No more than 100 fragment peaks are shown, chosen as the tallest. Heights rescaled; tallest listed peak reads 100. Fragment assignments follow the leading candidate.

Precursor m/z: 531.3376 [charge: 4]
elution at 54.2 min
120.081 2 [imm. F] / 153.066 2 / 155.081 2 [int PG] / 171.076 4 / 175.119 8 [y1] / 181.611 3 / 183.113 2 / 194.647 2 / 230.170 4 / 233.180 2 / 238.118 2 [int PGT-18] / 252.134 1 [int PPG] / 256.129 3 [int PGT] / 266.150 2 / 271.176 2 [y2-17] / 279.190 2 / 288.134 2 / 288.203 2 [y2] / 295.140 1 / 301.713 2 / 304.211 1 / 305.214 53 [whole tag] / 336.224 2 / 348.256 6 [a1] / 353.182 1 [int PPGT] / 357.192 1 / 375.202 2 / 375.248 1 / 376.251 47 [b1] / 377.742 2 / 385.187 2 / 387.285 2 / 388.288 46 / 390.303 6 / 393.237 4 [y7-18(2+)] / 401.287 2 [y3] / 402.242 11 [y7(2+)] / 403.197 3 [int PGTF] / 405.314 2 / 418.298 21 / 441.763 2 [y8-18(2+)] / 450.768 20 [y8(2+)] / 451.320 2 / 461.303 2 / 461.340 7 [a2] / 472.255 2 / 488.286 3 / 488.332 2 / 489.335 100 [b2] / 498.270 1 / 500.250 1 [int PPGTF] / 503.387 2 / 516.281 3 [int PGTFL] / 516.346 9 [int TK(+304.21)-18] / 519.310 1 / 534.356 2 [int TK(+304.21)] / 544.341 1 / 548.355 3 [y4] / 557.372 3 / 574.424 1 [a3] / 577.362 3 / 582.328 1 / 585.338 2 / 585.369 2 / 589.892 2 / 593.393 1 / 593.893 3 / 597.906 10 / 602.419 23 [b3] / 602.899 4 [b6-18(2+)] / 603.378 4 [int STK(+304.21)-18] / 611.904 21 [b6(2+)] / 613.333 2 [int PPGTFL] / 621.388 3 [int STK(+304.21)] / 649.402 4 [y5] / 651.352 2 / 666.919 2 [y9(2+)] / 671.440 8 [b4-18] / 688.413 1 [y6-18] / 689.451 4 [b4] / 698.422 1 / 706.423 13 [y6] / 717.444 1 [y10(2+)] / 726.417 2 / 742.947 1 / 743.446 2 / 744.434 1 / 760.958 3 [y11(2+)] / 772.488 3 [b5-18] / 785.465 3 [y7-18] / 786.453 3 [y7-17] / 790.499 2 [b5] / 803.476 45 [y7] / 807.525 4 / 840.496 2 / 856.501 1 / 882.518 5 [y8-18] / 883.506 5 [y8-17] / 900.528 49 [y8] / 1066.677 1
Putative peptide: (+304.21)-AILSTK(+304.21)PPGTFLLR (0.99)
Mass error: +2.0 ppm
Bonds covered: 13 of 13
Taxon: Homo sapiens
Order taken from the database: none

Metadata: The sample material stems from Homo sapiens. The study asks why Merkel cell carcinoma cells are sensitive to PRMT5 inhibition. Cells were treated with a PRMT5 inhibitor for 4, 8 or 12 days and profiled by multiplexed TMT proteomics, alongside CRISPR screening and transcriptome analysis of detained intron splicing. The sample: material: Merkel cell carcinoma cells. The digest was prepared with trypsin. Fragmentation was carried out by HCD, with Orbitrap Eclipse as the instrument.